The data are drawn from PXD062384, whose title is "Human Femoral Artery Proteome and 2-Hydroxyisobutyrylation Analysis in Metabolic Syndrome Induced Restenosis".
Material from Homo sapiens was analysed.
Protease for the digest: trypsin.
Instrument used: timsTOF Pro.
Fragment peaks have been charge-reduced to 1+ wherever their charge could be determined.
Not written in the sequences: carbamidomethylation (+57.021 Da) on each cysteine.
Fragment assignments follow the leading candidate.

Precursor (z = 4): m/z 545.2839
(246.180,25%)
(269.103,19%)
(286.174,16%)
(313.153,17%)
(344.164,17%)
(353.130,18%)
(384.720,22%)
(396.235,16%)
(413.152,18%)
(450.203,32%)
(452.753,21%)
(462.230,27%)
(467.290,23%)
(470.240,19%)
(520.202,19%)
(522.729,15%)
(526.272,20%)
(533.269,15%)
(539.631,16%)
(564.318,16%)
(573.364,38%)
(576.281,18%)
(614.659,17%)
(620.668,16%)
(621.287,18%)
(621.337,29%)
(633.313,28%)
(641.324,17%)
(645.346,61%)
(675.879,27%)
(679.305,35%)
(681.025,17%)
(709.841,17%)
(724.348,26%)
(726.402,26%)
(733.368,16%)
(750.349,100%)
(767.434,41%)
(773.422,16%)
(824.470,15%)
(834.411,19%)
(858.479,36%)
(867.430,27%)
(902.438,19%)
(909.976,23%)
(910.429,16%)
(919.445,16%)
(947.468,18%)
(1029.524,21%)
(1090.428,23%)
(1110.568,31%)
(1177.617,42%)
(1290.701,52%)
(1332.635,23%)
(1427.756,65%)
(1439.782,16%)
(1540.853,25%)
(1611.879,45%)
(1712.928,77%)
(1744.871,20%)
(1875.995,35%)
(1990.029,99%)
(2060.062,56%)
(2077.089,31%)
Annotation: 246.180 = y(2) +VK, 573.364 = y(5) +VEV, 767.434 = y(7) +GH, 452.753 = y(8)^2 +H, 1177.617 = y(11) +AAM, 1290.701 = y(12) +L, 1427.756 = y(13) +H, 1540.853 = y(14) +L, 1611.879 = y(15) +A, 1712.928 = y(16) +T, 1875.995 = y(17) +Y, 1990.029 = y(19) +GG, 2077.089 = y(20) +S, 2060.062 = y(20)-NH3, 286.174 = TAL internal
Sequence: TSGGYTALHLAAMHGHVEVVK - 99%
PTMs: none
Chemical formula: C96H152N28O28S
Share of listed intensity explained: 37%
Bonds covered: 13 of 20
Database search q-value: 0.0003
Source protein: Ankyrin repeat domain-containing protein SOWAHC (SOWAHC, Q53LP3)